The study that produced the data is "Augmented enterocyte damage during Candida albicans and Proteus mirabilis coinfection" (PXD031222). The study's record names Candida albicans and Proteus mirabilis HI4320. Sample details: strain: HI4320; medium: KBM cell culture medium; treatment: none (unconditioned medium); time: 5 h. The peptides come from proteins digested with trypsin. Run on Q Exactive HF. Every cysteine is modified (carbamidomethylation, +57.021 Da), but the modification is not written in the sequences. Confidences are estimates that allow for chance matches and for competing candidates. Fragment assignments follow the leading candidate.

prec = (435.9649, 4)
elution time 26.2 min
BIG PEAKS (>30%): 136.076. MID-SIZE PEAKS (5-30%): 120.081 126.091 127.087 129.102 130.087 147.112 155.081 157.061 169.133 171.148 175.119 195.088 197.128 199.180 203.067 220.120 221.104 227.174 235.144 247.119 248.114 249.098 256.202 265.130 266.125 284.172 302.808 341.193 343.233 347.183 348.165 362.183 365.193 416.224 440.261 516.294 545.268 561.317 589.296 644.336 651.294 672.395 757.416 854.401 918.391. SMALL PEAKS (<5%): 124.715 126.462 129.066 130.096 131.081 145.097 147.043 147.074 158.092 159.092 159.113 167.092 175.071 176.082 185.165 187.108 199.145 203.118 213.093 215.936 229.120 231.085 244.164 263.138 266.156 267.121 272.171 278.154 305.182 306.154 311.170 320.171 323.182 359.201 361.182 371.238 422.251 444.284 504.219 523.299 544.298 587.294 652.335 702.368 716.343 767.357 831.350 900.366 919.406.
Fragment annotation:
147.112,y1 +K
284.172,y2 +H
341.193,y3 +G
440.261,y4 +V
587.294,y5 +M(ox)
716.343,y6 +E
918.391,y8 +SD
266.125,b2 +QH
365.193,b3 +V
561.317,b5 +PV
651.294,b11^2
129.102,y1-H2O
130.087,y1-NH3
323.182,y3-H2O
422.251,y4-H2O
523.299,y5-CH4SO
854.401,y8-CH4SO
248.114,b2-H2O
249.098,b2-NH3
347.183,b3-H2O
348.165,b3-NH3
136.076,Y immonium
Interpretation: QHVPVYVSDEM(ox)VGHK, probability 0.99
PTMs: oxidation on M11 | Molecular formula: C76H117N21O24S | Calculated mass: 1739.8301 Da | From protein: Small ribosomal subunit protein uS19 (rpsS, B4F1I8) | Residues: 56-70 | Observed mass: 1739.830 Da | Residues the ladder does not order: Q1-H2, P4-V5, Y6-V7, S8-D9
Probably co-isolated: ILVEGPSR/2 at m/z 435.76, with y1 175.119, b2 227.174, y3 359.201, y4 416.224, y5 545.268, y6 644.336, y7 757.416